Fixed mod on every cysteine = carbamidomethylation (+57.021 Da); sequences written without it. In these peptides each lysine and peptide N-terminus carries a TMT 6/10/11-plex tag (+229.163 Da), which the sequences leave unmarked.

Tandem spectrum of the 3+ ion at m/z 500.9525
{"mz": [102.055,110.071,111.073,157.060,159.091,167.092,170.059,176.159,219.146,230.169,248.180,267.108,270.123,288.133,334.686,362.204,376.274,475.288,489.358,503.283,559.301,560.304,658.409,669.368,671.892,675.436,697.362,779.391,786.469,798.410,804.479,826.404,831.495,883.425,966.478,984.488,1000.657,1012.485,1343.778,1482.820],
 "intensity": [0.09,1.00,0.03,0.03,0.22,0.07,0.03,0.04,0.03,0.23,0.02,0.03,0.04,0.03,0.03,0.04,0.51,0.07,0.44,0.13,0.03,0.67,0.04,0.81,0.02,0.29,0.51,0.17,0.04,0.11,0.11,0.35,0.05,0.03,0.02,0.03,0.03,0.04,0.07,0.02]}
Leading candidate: CLGHEWLK, high
Elemental formula: C63[13C]8H111N15[15N]2O16S | Calculated mass: 1499.8325 Da | Matched intensity: 88% | Backbone bonds with an ion: 6 of 7 | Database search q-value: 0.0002 | Protein match: Obscurin (obscurin, I2G9D9) | Location: 60-67 | Species: Nematostella vectensis
Assigned peaks: Imm-H at 110.071, a4 at 669.368, b3 at 560.304, b4 at 697.362, y1 at 376.274, y2 at 489.358, b5 at 826.404, y3 at 675.436, whole tag at 230.169, Imm-W at 159.091, b2 at 503.283, y4 at 804.479, a5 at 798.410, Imm-E at 102.055, a2 at 475.288, y3-NH3 at 658.409, a1 at 362.204, b6 at 1012.485, y4-H2O at 786.469, Imm-H isotope at 111.073, a6 at 984.488, int(HE) at 267.108

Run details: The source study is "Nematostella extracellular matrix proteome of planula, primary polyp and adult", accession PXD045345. The analysed material came from Nematostella vectensis. Sample conditions: material: decellularized mesoglea (extracellular matrix). Protease used: trypsin. Run on Q Exactive.